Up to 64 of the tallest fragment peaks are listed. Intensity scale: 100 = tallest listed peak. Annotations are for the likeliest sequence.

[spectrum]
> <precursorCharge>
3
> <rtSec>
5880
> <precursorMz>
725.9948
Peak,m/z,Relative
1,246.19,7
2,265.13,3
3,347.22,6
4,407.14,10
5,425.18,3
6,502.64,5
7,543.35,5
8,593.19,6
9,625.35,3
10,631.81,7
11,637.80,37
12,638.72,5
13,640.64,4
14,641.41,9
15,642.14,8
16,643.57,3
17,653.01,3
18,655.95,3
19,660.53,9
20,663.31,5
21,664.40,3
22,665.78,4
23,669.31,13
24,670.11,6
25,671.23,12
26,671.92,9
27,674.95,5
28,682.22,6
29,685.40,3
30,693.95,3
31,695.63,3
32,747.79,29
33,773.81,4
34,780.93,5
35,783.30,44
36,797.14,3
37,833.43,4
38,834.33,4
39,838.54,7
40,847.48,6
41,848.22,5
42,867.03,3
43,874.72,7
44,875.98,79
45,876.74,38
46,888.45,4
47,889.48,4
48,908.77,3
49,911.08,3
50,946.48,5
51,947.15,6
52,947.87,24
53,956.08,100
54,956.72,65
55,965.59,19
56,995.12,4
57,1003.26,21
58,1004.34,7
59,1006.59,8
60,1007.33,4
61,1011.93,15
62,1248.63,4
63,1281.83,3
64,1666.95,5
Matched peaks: 246.19 y2+ +VK; 660.53 y5+ +WLD; 1003.26 y8+ +KSQ; 1281.83 y10+ +YD; 641.41 y10++; 747.79 y12++ +PD; 783.30 y13++ +A; 847.48 y14++ +E; 875.98 y15++ +G; 956.08 y16++ +C[Carbamidomethyl]; 637.80 y16+++; 1006.59 y17++ +T; 265.13 b2+ +YT; 425.18 b3+ +C[Carbamidomethyl]; 682.22 b6+ +GEA; 965.59 b16++; 838.54 y14-H2O++; 867.03 y15-H2O++; 407.14 b3-H2O+; 593.19 b5-H2O+; 685.40 b12-H2O++; 1004.34 y8+ M+1
Sequence: YTC[Carbamidomethyl]GEAPDYDKSQWLDVK with an M+1 precursor
Conf.: 0.90
Theoretical neutral mass: 2173.9626 Da; Source protein: Glutathione S-transferase (GSTM3, Q2KIV8); Taxon: Bos taurus; Measured neutral mass: 2174.963 Da (M+1 peak)

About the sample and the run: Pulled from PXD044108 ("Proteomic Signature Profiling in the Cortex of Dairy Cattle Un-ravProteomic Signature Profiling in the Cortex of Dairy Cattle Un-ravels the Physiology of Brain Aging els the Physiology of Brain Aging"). Organism of origin: Bos taurus. The sample: material: brain cortex; health: healthy; treatment: aged (16-24 years). The enzyme used for digestion was trypsin. Acquired on LTQ Orbitrap with CID. Fragment m/z values are accurate only to about 0.5.